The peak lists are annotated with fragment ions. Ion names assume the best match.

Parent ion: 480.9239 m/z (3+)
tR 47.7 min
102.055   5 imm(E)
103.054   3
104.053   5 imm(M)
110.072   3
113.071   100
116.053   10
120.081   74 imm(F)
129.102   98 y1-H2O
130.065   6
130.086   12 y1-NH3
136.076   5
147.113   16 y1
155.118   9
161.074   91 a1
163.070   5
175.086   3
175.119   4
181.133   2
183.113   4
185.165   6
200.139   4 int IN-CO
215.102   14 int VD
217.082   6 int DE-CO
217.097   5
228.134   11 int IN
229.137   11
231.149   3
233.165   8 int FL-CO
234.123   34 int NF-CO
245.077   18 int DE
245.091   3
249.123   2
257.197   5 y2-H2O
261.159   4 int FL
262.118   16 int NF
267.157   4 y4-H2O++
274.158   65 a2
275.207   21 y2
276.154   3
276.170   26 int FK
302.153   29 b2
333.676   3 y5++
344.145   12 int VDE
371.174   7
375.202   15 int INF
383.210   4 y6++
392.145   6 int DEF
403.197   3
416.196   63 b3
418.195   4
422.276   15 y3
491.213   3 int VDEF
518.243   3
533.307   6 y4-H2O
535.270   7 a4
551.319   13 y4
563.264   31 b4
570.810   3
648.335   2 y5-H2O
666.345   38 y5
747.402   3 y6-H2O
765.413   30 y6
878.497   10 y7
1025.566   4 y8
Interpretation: (+57.02)-MINFLVDEFKK
Confidence: 75%
Could also be: other (confidence 25%)
Measured neutral mass: 1439.750 Da

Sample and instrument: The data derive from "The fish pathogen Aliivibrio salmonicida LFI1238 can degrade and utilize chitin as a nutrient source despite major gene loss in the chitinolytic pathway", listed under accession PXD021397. The sample was prepared from Aliivibrio salmonicida LFI1238. Conditions of this sample: strain: LFI1238; medium: minimal medium with 1% beta-chitin as sole carbon source; time: mid-exponential phase. The protein sample was treated with trypsin for digestion. Instrument = Q Exactive; fragmentation = HCD.